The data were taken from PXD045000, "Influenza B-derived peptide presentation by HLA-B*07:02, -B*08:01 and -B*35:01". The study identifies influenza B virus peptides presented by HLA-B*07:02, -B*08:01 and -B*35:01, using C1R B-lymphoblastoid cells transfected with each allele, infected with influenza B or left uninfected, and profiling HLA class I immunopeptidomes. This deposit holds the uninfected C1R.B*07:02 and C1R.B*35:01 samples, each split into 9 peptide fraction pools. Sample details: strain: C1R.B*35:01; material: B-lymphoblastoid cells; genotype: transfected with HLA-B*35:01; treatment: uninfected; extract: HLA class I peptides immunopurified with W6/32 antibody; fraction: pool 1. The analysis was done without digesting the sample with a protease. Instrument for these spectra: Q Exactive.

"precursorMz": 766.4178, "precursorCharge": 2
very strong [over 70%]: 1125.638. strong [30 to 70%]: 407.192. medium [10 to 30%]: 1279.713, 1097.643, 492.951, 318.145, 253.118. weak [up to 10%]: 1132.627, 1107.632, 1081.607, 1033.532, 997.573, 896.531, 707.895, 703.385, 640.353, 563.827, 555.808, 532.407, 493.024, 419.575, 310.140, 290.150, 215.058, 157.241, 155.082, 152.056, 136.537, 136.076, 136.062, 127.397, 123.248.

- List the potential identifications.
  EAAKVRIQTQPGYA (0.99)

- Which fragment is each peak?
  136.076 (immonium Y) | 155.082 (internal PG) | 253.118 (y2+) | 310.140 (y3+) | 318.145 (internal PGY) | 407.192 (y4+) | 640.353 (b12++) | 896.531 (b8+) | 997.573 (b9+) | 1097.643 (a10+) | 1107.632 (b10-H2O+) | 1125.638 (b10+) | 1279.713 (b12+)

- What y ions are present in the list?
  y2, y3 and y4.